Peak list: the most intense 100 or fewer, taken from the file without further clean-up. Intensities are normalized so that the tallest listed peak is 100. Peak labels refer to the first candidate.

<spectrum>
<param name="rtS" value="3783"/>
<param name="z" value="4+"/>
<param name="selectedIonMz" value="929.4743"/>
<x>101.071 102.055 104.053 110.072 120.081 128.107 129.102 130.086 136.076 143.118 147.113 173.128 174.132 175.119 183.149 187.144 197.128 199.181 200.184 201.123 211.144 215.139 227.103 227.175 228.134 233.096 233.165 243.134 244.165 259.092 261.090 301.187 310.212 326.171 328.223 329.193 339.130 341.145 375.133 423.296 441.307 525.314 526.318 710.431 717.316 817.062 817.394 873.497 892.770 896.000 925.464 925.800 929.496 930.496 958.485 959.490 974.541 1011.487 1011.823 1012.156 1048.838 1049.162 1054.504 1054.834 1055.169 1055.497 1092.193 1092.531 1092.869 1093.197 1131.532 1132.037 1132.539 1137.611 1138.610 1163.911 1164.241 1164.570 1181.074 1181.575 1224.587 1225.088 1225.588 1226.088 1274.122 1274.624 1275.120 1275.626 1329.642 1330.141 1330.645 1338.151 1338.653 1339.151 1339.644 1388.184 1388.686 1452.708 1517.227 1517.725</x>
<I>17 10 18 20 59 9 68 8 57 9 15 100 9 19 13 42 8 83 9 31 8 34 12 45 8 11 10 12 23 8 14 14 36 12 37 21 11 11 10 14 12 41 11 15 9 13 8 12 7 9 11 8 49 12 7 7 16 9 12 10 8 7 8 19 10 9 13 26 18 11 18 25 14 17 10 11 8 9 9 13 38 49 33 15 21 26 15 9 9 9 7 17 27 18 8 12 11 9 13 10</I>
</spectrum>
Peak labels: 101.071 imm(Q), 102.055 imm(E), 104.053 imm(M), 136.076 imm(Y), 175.119 y1, 199.181 a2, 200.184 a2 iso1, 227.175 b2, 310.212 b3-H2O, 328.223 b3, 423.296 b4-H2O, 441.307 b4, 925.464 y25^3, 925.800 y25^3 iso1, 1011.487 y27^3, 1011.823 y27^3 iso1, 1012.156 y27^3 iso2, 1054.504 y28^3, 1054.834 y28^3 iso1, 1055.169 y28^3 iso2, 1055.497 y28^3 iso3, 1092.193 y29^3, 1092.531 y29^3 iso1, 1092.869 y29^3 iso2, 1093.197 y29^3 iso3, 1131.532 y20^2, 1132.037 y20^2 iso1, 1132.539 y20^2 iso2, 1181.074 y21^2, 1181.575 y21^2 iso1, 1224.587 y22^2, 1225.088 y22^2 iso1, 1225.588 y22^2 iso2, 1226.088 y22^2 iso3, 1274.122 y23^2, 1274.624 y23^2 iso1, 1275.120 y23^2 iso2, 1275.626 y23^2 iso3, 1329.642 y24-NH3^2, 1330.141 y24-NH3^2 iso1, 1330.645 y24-NH3^2 iso2, 1338.151 y24^2, 1338.653 y24^2 iso1, 1339.151 y24^2 iso2, 1339.644 y24^2 iso3
Proposed peptides:
- IITILEEEVQVSVCGLYTYGKPVPGRVTM(ox)NMCR, speculative, 35%
- IITILEEEVQVSVCGLYTYGKPVP(ox)GRVTMNMCR, speculative, 25%
- IITILEEEVQVSVCGLYTYGKPVPGRVTMNM(ox)CR, speculative, 25%
These differ only in where the modification sits.
From protein: Alpha-2-macroglobulin (A2M, Q7SIH1) | Residues: 238-270

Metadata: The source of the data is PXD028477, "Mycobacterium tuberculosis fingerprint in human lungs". Organisms in this study: Homo sapiens and Mycobacterium tuberculosis H37Rv. Sample details: material: exhaled breath condensate; extract: total protein, trypsin digest. The digesting enzyme was trypsin. Tandem mass spectra were obtained on Q Exactive HF-X.